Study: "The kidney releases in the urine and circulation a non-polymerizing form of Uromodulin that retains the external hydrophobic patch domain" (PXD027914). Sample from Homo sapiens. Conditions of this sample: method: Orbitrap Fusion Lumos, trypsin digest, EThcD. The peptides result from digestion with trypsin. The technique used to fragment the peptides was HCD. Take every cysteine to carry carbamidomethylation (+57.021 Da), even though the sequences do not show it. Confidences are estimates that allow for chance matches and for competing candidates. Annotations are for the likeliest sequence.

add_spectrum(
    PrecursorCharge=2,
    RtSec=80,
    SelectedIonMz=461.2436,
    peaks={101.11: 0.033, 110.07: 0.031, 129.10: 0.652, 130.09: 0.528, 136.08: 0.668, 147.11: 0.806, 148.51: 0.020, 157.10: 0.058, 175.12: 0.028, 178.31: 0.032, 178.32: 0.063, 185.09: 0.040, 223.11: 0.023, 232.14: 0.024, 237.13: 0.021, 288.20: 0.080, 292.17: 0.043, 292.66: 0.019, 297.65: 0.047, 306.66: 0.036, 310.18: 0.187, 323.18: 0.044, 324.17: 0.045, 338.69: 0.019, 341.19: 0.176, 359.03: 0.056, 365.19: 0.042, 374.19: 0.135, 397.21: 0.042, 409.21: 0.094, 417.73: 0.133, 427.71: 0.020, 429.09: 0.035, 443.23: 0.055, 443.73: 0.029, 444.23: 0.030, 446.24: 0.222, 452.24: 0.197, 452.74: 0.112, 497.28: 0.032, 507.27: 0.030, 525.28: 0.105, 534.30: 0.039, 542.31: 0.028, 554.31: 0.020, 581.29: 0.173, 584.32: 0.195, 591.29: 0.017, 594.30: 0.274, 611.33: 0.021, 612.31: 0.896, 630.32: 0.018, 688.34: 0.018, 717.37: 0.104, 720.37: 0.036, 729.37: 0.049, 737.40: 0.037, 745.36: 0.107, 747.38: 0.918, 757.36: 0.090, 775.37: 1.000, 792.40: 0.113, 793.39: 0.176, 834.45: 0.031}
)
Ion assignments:
147.11,y1 +K
310.18,y2 +Y
397.21,y3 +S
581.29,y5 +PS
737.40,y6 +R
834.45,y7 +P
417.73,y7^2
185.09,b2 +SP
341.19,b3 +R
525.28,b5 +PS
612.31,b6 +S
306.66,b6^2
775.37,b7 +Y
129.10,y1-H2O
130.09,y1-NH3
292.17,y2-H2O
720.37,y6-NH3
409.21,y7-NH3^2
323.18,b3-H2O
324.17,b3-NH3
507.27,b5-H2O
594.30,b6-H2O
297.65,b6-H2O^2
757.36,b7-H2O
157.10,a2
497.28,a5
584.32,a6
747.38,a7
452.24,prec-H2O^2
452.74,prec-NH3^2
688.34,int(PRPSSY)
101.11,immonium K
136.08,immonium Y
Proposed sequence: SPRPSSYK
Chance of being right: 99%
Could also be: none in contention
PTMs: none
Molecular formula: C40H64N12O13
Precursor error: +1.2 ppm
Explained intensity: 82%
Cleavages seen: 6 of 7
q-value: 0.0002
Protein's organism: Homo sapiens
Order not fixed by the main ion series: P4-S5